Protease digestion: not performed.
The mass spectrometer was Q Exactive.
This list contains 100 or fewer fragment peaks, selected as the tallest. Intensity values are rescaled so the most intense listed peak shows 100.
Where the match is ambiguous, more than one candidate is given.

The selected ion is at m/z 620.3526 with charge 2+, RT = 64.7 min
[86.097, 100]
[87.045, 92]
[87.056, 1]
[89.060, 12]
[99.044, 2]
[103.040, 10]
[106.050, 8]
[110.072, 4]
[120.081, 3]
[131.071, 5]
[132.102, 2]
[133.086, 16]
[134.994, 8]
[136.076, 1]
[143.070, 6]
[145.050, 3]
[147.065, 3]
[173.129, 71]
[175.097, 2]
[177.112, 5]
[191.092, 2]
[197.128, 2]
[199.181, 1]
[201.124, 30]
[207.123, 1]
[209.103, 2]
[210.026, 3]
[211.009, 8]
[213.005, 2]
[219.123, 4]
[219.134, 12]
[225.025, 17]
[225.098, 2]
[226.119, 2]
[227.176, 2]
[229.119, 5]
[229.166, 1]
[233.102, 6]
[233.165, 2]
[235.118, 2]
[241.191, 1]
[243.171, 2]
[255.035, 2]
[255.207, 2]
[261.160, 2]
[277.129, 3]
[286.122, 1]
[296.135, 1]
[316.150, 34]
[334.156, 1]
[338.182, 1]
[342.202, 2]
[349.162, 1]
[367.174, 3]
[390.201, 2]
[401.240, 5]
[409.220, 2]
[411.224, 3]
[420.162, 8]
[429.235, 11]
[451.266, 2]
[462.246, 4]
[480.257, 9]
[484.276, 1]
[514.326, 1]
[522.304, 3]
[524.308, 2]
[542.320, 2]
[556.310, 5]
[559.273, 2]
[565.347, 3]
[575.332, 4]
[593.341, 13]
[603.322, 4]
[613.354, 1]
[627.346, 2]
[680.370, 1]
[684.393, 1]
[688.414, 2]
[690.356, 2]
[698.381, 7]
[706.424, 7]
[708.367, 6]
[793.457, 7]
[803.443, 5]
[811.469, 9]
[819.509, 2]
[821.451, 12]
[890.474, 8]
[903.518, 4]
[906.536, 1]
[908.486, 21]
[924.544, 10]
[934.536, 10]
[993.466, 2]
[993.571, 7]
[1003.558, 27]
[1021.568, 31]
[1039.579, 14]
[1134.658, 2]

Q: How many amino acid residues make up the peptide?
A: Length: 12 residues.

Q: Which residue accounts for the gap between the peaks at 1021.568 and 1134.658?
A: Observed 113.090, residue mass 113.084, matched to leucine or isoleucine (L/I).

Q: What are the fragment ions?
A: y1 +S = 106.05, y2 +I = 219.13, y5 +HSL = 556.31, y6 +A = 627.35, y7 +A = 698.38, y8 +I = 811.47, y9 +L = 924.54, y10 +D = 1039.58, b2 +SI = 201.12, b3 +D = 316.15, b4 +L = 429.24, b5 +I = 542.32, b6 +A = 613.35, b7 +A = 684.39, b8 +H = 821.45, b9 +S = 908.49, b10 +L = 1021.57, b11 +I = 1134.66, y4-18 = 401.24, y7-18 = 680.37, y8-18 = 793.46, y9-18 = 906.54, b5-18 = 524.31, b8-18 = 803.44, b9-18 = 890.47, b10-18 = 1003.56, a2 = 173.13, a5 = 514.33, a10 = 993.57, int(LI-28) = 199.18, int(AH) = 209.10, int(HS) = 225.10, int(LI) = 227.18, int(ID) = 229.12, int(AHS) = 296.14, int(HSL) = 338.18, int(IDL) = 342.20, int(AAHS) = 367.17, int(AHSL) = 409.22, int(HSLI) = 451.27, imm. L/I = 86.10, imm. H = 110.07

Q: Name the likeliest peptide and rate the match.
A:
1. SIDLIAAHSLIS [confident]

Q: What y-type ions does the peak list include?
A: y1, y2, y5, y6, y7, y8, y9 and y10.

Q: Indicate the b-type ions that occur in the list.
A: b2, b3, b4, b5, b6, b7, b8, b9, b10 and b11.

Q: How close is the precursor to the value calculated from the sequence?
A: Error in ppm: +2.9 (calculated m/z 620.3508).

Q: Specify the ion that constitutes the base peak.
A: m/z 86.097, ion imm. L/I, the immonium ion of leucine or isoleucine.